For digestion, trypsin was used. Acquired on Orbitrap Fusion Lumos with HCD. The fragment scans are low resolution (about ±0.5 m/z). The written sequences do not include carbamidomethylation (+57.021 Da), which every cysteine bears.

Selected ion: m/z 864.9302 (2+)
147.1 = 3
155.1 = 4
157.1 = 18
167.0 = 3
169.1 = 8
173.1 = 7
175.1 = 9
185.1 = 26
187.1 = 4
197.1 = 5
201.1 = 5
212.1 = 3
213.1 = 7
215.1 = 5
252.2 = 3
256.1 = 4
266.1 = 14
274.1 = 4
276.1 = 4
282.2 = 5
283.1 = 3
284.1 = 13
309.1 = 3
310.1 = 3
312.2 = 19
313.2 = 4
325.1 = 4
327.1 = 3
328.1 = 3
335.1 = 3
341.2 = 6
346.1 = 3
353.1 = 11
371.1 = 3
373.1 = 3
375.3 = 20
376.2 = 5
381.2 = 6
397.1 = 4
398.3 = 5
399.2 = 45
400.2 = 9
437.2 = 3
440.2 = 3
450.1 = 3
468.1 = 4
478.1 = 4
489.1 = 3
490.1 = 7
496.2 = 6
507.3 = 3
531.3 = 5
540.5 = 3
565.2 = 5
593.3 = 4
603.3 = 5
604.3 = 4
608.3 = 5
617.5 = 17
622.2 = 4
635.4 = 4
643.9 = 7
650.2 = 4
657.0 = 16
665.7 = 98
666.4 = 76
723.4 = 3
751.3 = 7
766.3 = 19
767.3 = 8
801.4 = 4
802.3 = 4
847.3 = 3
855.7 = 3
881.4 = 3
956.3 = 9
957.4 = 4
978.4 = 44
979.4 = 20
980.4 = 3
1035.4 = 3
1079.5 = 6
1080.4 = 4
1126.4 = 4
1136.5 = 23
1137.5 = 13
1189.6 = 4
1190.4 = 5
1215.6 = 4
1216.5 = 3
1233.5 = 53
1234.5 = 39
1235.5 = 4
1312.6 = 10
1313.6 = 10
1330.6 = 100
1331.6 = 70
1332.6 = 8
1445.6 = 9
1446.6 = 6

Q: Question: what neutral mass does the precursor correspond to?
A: A neutral mass of 1727.846 Da follows from (m/z − 1.00728) × 2.

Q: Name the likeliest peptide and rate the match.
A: SPVDPPGTPDYIDVTR (prob. 99%)

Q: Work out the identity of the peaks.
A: y1 (175.1) | y2 (276.1) | y3 (375.3) | y4 (490.1) | y5 (603.3) | y6 (766.3) | y7 (881.4) | y8 (978.4) | y9 (1079.5) | y10 (1136.5) | y11 (1233.5) | y11++ (617.5) | y12 (1330.6) | y12++ (665.7) | y13 (1445.6) | b2 (185.1) | b3 (284.1) | b4 (399.2) | b5 (496.2) | b6 (593.3) | b7 (650.2) | b8 (751.3) | b11 (1126.4) | y11-H2O (1215.6) | y12-H2O (1312.6) | y12-H2O++ (657.0) | b2-H2O (167.0) | b3-H2O (266.1) | b4-H2O (381.2) | b5-H2O (478.1) | a3 (256.1) | a4 (371.1) | a5 (468.1) | a6 (565.2) | a7 (622.2) | a2 or y1-H2O (157.1) | y3 isotope (376.2) | b4 isotope (400.2) | y6 isotope (767.3) | y8 isotope (979.4) | y9 isotope (1080.4) | y10 isotope (1137.5) | y11 isotope (1234.5) | y12 isotope (1331.6) | y13 isotope (1446.6)

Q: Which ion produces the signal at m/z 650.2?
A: At m/z 650.2: b7, corresponding to the first 7 residues (SPVDPPG), charge 1+.

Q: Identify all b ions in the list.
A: b2, b3, b4, b5, b6, b7, b8 and b11.